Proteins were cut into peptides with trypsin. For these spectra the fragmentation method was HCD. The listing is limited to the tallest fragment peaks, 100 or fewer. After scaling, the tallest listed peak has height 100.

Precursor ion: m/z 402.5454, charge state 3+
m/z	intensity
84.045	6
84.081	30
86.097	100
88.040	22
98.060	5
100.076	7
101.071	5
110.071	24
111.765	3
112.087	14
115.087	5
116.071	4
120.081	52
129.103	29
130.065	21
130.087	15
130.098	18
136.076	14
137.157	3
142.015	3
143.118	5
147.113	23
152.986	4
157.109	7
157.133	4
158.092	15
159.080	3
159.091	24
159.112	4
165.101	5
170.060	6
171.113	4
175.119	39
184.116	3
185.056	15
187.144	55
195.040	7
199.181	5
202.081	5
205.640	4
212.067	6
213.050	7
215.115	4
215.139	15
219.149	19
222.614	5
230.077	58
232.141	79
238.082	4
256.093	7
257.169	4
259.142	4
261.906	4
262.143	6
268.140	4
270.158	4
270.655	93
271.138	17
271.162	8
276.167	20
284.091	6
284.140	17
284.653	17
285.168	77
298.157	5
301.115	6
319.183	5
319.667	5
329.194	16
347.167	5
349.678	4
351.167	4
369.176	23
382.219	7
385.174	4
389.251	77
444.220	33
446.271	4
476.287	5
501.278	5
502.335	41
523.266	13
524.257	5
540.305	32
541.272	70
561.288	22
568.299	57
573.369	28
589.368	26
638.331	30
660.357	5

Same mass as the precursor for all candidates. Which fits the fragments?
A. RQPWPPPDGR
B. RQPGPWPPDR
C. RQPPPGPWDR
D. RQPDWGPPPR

Option A.

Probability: 0.99
Assignments: 84.045 -> imm(Q-NH3), 88.040 -> imm(D), 101.071 -> imm(Q), 112.087 -> imm(R-NH3), 157.109 -> y1-H2O, 158.092 -> y1-NH3, 159.091 -> imm(W), 175.119 -> y1, 215.115 -> y2-NH3, 222.614 -> y4²⁺, 232.141 -> y2, 257.169 -> a2, 268.140 -> b2-NH3, 271.138 -> y5²⁺, 284.653 -> b4²⁺, 285.168 -> b2, 319.667 -> y6²⁺, 347.167 -> y3, 382.219 -> b3, 444.220 -> y4, 523.266 -> y5-H2O, 540.305 -> a4, 541.272 -> y5, 568.299 -> b4, 638.331 -> y6